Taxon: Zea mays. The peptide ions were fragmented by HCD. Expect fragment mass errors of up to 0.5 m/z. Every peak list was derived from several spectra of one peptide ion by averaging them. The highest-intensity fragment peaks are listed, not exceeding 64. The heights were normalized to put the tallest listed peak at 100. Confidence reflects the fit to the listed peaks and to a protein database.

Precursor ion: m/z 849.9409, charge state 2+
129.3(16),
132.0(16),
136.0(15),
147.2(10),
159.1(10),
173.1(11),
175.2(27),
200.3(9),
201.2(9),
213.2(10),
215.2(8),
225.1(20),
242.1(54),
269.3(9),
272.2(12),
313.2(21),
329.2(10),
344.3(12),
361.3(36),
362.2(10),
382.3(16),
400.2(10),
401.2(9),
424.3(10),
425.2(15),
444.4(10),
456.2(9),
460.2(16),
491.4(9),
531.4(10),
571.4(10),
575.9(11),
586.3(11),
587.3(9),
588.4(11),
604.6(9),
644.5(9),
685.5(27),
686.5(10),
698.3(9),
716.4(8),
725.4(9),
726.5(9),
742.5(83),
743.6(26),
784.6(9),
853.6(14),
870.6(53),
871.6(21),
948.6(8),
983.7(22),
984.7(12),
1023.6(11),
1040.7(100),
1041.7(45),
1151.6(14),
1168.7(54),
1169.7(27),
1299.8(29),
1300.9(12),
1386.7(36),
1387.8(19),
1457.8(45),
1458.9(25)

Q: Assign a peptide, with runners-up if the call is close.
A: {"LQASMQGLQGPQVWR": "99%"}

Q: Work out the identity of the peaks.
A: {"159.1": "imm. W", "175.2": "y(1)", "242.1": "b(2)", "313.2": "b(3)", "344.3": "y(2)-NH3", "361.3": "y(2)", "362.2": "y(2) iso1", "382.3": "b(4)-H2O", "400.2": "b(4)", "531.4": "b(5)", "571.4": "y(4)-NH3", "588.4": "y(4)", "685.5": "y(5)", "686.5": "y(5) iso1", "716.4": "b(7)", "742.5": "y(6)", "743.6": "y(6) iso1", "870.6": "y(7)", "871.6": "y(7) iso1", "983.7": "y(8)", "984.7": "y(8) iso1", "1040.7": "y(9)", "1041.7": "y(9) iso1", "1168.7": "y(10)", "1169.7": "y(10) iso1", "1299.8": "y(11)", "1300.9": "y(11) iso1", "1386.7": "y(12)", "1387.8": "y(12) iso1", "1457.8": "y(13)", "1458.9": "y(13) iso1"}